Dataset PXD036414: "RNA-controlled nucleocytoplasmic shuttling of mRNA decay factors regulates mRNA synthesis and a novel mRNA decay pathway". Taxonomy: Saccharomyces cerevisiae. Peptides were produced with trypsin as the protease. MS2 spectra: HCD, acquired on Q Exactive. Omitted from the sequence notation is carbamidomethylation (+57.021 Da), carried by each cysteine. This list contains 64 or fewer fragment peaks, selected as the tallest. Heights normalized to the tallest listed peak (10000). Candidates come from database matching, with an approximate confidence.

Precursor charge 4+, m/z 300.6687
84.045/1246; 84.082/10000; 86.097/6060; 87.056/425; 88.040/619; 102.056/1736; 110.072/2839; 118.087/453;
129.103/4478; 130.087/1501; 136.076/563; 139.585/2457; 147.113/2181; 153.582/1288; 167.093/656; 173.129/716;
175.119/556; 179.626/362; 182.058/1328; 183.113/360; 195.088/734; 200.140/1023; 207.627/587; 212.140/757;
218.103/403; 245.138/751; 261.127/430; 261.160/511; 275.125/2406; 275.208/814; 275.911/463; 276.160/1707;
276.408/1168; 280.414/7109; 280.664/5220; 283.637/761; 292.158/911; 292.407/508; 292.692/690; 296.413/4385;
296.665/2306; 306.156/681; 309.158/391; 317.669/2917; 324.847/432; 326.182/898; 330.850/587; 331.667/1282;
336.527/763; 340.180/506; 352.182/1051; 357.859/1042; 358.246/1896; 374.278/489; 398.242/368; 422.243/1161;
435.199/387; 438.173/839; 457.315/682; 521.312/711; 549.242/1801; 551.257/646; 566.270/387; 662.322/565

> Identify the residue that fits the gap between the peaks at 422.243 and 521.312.
Between the peaks lies a gap of 99.069, matching valine (V), for which the residue mass is 99.068.

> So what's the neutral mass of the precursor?
It is 1198.646 Da, since (m/z − 1.00728) × 4 gives that value.

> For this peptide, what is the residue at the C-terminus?
K, that is, lysine.

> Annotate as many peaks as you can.
| m/z | ion |
|---|---|
| 147.113 | y1 |
| 275.208 | y2 |
| 422.243 | y3 |
| 521.312 | y4 |
| 261.160 | y4 2+ |
| 212.140 | y5 3+ |
| 357.859 | y9 3+ |
| 566.270 | b5 |
| 283.637 | b5 2+ |
| 340.180 | b6 2+ |
| 309.158 | b8 3+ |
| 129.103 | y1-H2O |
| 130.087 | y1-NH3 |
| 358.246 | y3-CH4SO |
| 457.315 | y4-CH4SO |
| 306.156 | b3-NH3 |
| 153.582 | b3-NH3 2+ |
| 435.199 | b4-NH3 |
| 218.103 | b4-NH3 2+ |
| 549.242 | b5-NH3 |
| 275.125 | b5-NH3 2+ |
| 662.322 | b6-NH3 |
| 331.667 | b6-NH3 2+ |
| 296.413 | prec-NH3 4+ |
| 438.173 | int. GHEN |
| 84.045 | E-H2O immonium |
| 84.082 | K-NH3 immonium |
| 86.097 | L/I immonium |
| 87.056 | N immonium |
| 102.056 | E immonium |
| 110.072 | H immonium |
| 296.665 | prec-NH3 4+ iso1 |

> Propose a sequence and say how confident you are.
KGHENIVM[+15.9949]KK 99%

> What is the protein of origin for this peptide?
Sister chromatid cohesion protein PDS5 (PDS5, Q04264), residues 1248 to 1257.